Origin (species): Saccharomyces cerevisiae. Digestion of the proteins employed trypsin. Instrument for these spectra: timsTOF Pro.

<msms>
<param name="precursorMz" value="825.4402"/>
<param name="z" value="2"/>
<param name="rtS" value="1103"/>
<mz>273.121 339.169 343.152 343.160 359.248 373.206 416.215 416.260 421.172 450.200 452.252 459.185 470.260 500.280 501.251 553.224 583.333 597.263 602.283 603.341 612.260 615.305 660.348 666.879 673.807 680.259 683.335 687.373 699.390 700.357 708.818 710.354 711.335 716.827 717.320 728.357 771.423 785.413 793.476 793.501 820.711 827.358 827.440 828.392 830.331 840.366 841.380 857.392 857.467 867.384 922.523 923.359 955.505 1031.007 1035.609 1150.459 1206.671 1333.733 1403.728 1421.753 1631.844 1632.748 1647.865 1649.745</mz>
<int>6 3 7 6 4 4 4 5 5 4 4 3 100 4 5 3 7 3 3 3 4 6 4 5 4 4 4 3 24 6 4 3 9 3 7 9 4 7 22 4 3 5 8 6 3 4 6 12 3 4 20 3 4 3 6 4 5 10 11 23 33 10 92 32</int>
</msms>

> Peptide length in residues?
The peptide is 15 residues long.

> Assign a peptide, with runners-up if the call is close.
DLNTGNIEPILPPEK
Posterior probability: 99%

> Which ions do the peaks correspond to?
- 273.121: int NTG
- 343.160: b3
- 373.206: y3
- 452.252: y4-H2O
- 470.260: y4
- 597.263: b6-H2O
- 700.357: a7
- 711.335: b7-NH3
- 728.357: b7
- 793.476: y7
- 840.366: b8-NH3
- 857.392: b8
- 922.523: y8
- 1035.609: y9
- 1206.671: y11
- 1421.753: y13

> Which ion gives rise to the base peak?
The peak at m/z 470.260 is assigned to y4, which represents the last 4 residues (PPEK), charge 1+.

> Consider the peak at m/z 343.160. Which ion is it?
What appears at m/z 343.160 is b3, namely the first 3 residues (DLN), charge 1+.

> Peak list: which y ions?
y3, y4, y7, y8, y9, y11 and y13.